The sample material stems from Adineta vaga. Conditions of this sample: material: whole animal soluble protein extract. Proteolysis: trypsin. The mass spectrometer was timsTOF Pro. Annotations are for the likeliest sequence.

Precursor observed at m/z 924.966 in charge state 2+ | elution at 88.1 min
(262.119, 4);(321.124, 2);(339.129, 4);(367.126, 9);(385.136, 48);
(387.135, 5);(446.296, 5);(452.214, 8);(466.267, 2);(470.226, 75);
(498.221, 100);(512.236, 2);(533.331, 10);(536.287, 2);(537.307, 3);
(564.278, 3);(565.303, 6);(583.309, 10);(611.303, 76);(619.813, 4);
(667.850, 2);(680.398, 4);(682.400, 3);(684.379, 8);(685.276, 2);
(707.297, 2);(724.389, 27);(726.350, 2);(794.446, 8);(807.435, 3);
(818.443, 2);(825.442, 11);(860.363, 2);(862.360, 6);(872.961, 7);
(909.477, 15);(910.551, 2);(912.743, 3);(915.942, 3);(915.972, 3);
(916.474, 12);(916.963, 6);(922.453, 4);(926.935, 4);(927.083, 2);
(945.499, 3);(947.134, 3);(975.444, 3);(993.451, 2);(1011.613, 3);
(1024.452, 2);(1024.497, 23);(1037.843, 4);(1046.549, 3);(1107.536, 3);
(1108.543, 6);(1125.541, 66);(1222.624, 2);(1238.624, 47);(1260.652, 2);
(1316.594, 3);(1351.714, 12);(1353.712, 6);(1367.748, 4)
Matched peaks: 446.296 (y4), 533.331 (y5), 680.398 (y6), 794.446 (y7), 909.477 (y8), 1024.497 (y9), 1125.541 (y10), 1238.624 (y11), 619.813 (y11 2+), 1351.714 (y12), 385.136 (b4), 498.221 (b5), 611.303 (b6), 724.389 (b7), 825.442 (b8), 1316.594 (b12), 1107.536 (y10-H2O), 667.850 (y12-NH3 2+), 367.126 (b4-H2O), 807.435 (b8-H2O), 922.453 (b9-H2O), 470.226 (a5), 583.309 (a6), 915.972 (parent-H2O 2+), 262.119 (int. NF)
Assignment: (pyro)-QASDIILTDDNFSSIVK (confidence 99%)
Formula: C81H129N19O30
Calculated mass: 1847.9153 Da
Intensity explained: 80%
Bonds covered: 10 of 16
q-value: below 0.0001